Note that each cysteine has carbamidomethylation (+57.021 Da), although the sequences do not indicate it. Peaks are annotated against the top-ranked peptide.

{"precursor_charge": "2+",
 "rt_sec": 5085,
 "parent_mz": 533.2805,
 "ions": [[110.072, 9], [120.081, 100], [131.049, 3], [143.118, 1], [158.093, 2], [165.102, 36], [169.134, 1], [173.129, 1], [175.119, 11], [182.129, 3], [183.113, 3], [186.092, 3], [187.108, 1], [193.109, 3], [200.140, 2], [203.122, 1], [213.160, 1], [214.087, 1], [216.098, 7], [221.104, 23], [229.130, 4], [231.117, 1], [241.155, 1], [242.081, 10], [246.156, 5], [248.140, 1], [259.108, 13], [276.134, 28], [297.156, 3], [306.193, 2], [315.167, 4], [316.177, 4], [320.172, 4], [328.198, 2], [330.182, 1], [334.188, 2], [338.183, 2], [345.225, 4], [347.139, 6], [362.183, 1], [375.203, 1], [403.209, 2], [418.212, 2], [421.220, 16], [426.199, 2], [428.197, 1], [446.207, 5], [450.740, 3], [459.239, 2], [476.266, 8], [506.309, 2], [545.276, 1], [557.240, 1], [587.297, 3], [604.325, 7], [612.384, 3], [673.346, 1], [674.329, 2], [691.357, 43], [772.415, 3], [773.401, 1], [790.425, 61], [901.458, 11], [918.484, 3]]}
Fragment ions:
y1+	175.12
y2+	246.16
y3+	345.23
y4+	476.27
y5+	604.33
y6+	691.36
y7+	790.43
y8+	918.48
b2+	276.13
b3+	375.20
y1-NH3+	158.09
y2-NH3+	229.13
y3-NH3+	328.20
y4-NH3+	459.24
y5-NH3+	587.30
y6-H2O+	673.35
y6-NH3+	674.33
y7-H2O+	772.42
y7-NH3+	773.40
y8-NH3+	901.46
y8-H2O++	450.74
b2-NH3+	259.11
a2+	248.14
int VS	187.11
int MV-CO	203.12
int SQ	216.10
int MV	231.12
int QVS-H2O	297.16
int QVS	315.17
int SQM	347.14
int VSQM	446.21
imm. F	120.08
Peptide matches:
1. FQVSQMVAR	0.99
Modified residues: none
Elemental formula: C46H76N14O13S
Protein: Carbonyl reductase [NADPH] 2 (Cbr2, P08074)
Precursor neutral mass: 1064.546 Da
Cleavage: one end was not made by the enzyme
Residues the ladder does not order: none

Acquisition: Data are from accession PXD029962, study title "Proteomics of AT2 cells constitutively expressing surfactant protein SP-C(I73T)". The sample material stems from Mus musculus. The sample: strain: C57BL/6J; material: isolated lung alveolar type 2 cells; genotype: wild type (WT/CreERT). Digested with trypsin. Recorded with HCD fragmentation (instrument: Q Exactive HF).